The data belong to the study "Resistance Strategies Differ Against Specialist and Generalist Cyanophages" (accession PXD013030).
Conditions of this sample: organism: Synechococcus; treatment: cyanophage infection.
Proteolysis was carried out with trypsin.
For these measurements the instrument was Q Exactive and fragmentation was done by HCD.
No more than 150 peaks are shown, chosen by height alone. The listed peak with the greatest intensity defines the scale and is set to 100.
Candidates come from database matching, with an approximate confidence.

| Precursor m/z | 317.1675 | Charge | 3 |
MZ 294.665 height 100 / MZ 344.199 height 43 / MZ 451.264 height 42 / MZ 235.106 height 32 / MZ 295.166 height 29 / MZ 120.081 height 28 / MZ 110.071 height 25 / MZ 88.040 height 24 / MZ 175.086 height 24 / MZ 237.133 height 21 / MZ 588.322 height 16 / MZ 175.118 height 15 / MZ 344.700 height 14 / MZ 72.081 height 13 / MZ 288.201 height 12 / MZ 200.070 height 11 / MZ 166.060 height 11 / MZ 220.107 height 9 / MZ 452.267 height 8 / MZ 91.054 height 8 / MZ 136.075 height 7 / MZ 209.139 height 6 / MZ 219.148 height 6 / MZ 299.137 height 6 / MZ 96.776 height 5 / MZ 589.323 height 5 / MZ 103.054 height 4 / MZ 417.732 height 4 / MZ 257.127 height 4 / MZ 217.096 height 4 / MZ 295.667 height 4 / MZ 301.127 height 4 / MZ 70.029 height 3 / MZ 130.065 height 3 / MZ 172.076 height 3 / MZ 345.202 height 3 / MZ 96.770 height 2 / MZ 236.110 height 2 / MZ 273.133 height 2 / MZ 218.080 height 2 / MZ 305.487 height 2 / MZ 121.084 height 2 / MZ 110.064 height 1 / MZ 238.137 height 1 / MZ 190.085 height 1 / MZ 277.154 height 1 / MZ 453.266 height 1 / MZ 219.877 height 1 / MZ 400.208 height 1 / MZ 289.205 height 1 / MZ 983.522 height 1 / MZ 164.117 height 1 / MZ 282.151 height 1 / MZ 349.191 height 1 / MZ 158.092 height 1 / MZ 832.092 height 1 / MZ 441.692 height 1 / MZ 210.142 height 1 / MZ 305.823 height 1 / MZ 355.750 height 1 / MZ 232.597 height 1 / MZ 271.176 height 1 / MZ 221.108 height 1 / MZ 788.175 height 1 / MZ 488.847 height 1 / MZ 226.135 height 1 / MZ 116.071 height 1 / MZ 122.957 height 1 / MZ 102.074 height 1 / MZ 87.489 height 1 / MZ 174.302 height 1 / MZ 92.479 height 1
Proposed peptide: DFVHYLR
Conf.: 99%
PTMs: none
Formula: C45H64N12O11
Mass error: -1.1 ppm
Share of listed intensity explained: 79%
Cleavages seen: 6 of 6
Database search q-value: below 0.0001
Observed mass: 948.481 Da
Order taken from the database: none
Marked peaks: 175.118 y1 | 288.201 y2 | 451.264 y3 | 226.135 y3^2 | 588.322 y4 | 294.665 y4^2 | 344.199 y5^2 | 417.732 y6^2 | 158.092 y1-NH3 | 271.176 y2-NH3 | 88.040 a1 | 235.106 a2 | 209.139 internal VH-CO | 237.133 internal VH | 273.133 internal HY-CO | 277.154 internal YL | 301.127 internal HY | 72.081 imm. V | 110.071 imm. H | 120.081 imm. F | 136.075 imm. Y | 121.084 imm. F M+1 | 210.142 internal VH-CO M+1 | 236.110 a2 M+1 | 238.137 internal VH M+1 | 289.205 y2 M+1 | 295.166 y4^2 M+1 | 295.667 y4^2 M+2 | 344.700 y5^2 M+1 | 345.202 y5^2 M+2 | 452.267 y3 M+1 | 453.266 y3 M+2 | 589.323 y4 M+1